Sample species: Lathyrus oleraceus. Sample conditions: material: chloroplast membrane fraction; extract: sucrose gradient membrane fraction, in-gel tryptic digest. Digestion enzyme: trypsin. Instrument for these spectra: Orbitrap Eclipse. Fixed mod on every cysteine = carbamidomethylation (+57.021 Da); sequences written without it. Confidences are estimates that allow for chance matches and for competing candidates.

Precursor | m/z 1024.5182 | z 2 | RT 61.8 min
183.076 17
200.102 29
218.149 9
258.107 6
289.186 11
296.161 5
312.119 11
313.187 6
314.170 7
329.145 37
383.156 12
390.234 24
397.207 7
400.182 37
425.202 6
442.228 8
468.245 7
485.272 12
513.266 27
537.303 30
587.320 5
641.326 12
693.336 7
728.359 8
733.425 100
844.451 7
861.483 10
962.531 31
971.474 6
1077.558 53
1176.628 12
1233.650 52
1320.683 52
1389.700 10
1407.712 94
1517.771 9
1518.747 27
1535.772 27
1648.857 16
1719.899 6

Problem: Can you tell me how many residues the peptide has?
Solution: A total of 20 residues.

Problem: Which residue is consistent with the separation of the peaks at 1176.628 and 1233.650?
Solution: The gap amounts to 57.022; the matching residue is glycine (G) at residue mass 57.021.

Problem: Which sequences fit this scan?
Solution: AQEALQSSGVDTQPVFTAAK
Probability: 0.99
Runners-up: nothing close

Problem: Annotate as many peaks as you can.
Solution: b2-NH3 at 183.076 | b2 at 200.102 | y2 at 218.149 | internal QE at 258.107 | y3 at 289.186 | internal EAL-H2O at 296.161 | b3-NH3 at 312.119 | internal ALQ at 313.187 | internal EAL at 314.170 | b3 at 329.145 | b4-NH3 at 383.156 | y4 at 390.234 | b4 at 400.182 | internal QEAL at 442.228 | a5 at 485.272 | b5 at 513.266 | y5 at 537.303 | internal PVFTAA at 587.320 | b6 at 641.326 | b7 at 728.359 | y7 at 733.425 | y8-NH3 at 844.451 | y8 at 861.483 | y9 at 962.531 | b10 at 971.474 | y10 at 1077.558 | y11 at 1176.628 | y12 at 1233.650 | y13 at 1320.683 | y14-H2O at 1389.700 | y14 at 1407.712 | y15-H2O at 1517.771 | y15-NH3 at 1518.747 | y15 at 1535.772 | y16 at 1648.857 | y17 at 1719.899